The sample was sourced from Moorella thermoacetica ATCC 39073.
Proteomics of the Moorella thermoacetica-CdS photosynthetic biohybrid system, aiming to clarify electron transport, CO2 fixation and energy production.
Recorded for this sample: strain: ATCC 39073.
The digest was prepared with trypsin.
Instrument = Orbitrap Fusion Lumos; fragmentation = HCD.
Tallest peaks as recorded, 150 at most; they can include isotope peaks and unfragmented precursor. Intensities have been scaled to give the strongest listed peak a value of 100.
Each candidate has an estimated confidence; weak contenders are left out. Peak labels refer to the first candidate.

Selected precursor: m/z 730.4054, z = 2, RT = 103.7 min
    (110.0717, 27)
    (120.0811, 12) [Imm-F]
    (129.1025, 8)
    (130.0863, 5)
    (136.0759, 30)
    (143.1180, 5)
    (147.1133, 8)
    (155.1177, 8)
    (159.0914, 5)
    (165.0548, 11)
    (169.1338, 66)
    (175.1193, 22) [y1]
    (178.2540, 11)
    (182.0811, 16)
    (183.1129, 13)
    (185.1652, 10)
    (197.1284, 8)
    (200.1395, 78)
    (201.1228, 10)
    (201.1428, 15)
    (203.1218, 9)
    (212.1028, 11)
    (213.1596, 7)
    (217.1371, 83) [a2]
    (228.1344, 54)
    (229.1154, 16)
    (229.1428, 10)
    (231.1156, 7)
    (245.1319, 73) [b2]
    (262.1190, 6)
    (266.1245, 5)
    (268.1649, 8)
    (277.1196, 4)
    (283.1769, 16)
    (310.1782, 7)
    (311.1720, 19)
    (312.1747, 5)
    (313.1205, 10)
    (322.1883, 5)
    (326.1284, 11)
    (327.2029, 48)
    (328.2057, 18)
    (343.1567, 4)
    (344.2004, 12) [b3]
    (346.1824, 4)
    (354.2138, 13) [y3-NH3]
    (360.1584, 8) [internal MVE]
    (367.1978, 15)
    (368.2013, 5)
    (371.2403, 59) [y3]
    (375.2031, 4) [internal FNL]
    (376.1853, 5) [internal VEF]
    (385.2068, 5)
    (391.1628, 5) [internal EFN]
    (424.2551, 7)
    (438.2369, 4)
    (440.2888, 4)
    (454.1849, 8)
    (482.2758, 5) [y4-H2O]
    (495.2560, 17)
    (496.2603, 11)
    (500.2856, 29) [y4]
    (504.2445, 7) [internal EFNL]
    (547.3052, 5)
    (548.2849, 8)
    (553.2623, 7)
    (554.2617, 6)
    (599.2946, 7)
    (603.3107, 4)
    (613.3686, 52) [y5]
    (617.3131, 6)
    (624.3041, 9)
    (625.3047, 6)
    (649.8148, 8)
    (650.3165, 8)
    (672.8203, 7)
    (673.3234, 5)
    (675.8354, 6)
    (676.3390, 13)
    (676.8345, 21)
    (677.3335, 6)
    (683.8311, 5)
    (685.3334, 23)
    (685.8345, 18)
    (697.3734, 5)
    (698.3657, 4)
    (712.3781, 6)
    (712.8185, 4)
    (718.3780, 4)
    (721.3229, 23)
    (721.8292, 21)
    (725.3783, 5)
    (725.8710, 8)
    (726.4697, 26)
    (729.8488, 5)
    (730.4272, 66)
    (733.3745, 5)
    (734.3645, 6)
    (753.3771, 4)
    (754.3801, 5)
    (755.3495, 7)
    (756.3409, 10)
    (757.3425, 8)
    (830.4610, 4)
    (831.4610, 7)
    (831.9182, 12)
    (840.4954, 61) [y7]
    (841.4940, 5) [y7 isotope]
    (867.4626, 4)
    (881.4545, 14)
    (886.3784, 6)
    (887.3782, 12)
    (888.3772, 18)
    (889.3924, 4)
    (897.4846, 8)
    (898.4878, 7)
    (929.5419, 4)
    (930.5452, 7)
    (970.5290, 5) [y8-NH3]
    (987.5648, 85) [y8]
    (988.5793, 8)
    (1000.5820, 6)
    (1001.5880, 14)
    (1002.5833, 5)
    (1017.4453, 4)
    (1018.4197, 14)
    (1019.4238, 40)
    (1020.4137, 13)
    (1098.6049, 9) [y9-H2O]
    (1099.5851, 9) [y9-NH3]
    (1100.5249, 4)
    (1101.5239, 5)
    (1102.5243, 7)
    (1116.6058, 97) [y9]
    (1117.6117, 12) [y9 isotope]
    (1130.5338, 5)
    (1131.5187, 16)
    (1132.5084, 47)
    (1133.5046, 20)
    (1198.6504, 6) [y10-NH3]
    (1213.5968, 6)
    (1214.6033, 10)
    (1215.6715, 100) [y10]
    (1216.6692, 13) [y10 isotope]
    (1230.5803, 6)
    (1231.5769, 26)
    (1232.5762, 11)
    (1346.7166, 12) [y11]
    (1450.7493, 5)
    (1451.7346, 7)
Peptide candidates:
- LMVEFNLLEPVR (confidence 99%)
Mods: none
Elemental formula: C67H110N16O18S
Calculated mass: 1458.7905 Da
Mass error: +4.0 ppm
Intensity explained: 35%
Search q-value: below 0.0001
Observed mass: 1458.796 Da
Order not fixed by the main ion series: N6-L7, P10-V11
Probable co-eluting peptide: NLVIMMMEGAGYK (2+), giving 147.1133 (y1); 228.1344 (b2); 310.1782 (y2); 327.2029 (b3); 367.1978 (y3); 438.2369 (y4); 440.2888 (b4); 495.2560 (y5); 624.3041 (y6); 886.3784 (y8)